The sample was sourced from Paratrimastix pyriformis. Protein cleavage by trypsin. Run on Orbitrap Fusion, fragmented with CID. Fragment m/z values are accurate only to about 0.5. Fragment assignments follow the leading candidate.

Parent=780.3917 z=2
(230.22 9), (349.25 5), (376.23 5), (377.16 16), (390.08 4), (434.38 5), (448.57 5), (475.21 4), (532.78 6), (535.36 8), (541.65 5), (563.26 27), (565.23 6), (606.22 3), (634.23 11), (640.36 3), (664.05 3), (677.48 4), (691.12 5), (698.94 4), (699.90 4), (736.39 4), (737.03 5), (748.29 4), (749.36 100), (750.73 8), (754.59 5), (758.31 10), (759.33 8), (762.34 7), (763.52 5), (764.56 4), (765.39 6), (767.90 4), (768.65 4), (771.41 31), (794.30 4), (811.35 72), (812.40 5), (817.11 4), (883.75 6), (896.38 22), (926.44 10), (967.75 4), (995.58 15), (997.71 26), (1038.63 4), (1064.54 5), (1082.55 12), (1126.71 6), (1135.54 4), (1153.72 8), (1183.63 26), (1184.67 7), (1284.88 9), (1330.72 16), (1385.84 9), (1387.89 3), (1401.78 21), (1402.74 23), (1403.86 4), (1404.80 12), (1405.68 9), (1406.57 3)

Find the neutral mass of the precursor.
It comes to 1558.769 Da, via (m/z − 1.00728) × 2.

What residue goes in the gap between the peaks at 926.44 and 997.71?
The separation is 71.27, consistent with alanine (A) at residue mass 71.04.

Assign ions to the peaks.
565.23 y5+, 811.35 y7+ +FV, 926.44 y8+ +D, 997.71 y9+ +A, 1126.71 y10+ +E, 1183.63 y11+ +G, 377.16 b1+ +[+229.1629]-F, 434.38 b2+ +G, 563.26 b3+ +E, 634.23 b4+ +A, 749.36 b5+ +D, 896.38 b6+ +F, 995.58 b7+ +V, 1082.55 b8+ +S, 1153.72 b9+ +A, 1385.84 b11+ +MT, 794.30 y7-NH3+, 1064.54 b8-H2O+, 1135.54 b9-H2O+, 349.25 a1+, 535.36 a3+, 606.22 a4+, 771.41 precursor-H2O++, 812.40 y7+ isotope, 1184.67 y11+ isotope

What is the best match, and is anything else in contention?
[+229.1629]-FGEADFVSAMTR
Est. probability: 99%

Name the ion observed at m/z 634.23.
m/z 634.23 is due to b4+, that is, the first 4 residues (FGEA), charge 1+.

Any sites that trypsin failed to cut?
None were missed.